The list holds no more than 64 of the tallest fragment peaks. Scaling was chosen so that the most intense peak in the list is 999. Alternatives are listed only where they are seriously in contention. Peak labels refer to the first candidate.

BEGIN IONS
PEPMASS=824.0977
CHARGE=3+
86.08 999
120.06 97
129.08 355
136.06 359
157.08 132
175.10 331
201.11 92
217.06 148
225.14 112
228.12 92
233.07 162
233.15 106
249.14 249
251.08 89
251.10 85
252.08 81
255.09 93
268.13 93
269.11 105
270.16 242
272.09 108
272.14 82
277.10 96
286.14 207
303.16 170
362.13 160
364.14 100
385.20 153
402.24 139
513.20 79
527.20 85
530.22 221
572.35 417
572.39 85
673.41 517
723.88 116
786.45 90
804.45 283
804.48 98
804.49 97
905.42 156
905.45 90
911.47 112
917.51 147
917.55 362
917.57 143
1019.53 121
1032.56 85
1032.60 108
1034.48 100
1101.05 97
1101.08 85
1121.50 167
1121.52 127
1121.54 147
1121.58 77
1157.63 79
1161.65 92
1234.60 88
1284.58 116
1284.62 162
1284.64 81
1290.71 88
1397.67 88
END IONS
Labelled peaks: 673.41 (y6); 572.35 (y5); 804.45 (y7); 917.51 (y8); 1019.53 (y17++); 723.88 (y12++); 911.47 (y15++); 1101.05 (y18++); 786.45 (y7-H2O); 1032.56 (y9)
Best match: GVIYSEFIDREEDIMTGIVQR
P(correct): 90%
Modified residues: none; Formula: C108H172N28O36S; Theoretical neutral mass: 2469.2210 Da; Share of listed intensity explained: 19%; Bond coverage: 9 of 20; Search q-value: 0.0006; Protein's organism: Bacillus subtilis; Measured neutral mass: 2469.271 Da; Order not shown by the fragments: G1-I3, S5-E6, F7-D9, R10-E12, G17-R21

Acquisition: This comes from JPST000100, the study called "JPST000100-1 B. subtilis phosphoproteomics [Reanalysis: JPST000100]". This one is from Bacillus subtilis. Experimental condition: extract: phosphopeptide enrichment. Peptides were produced with trypsin as the protease. Spectra were acquired on TripleTOF 5600.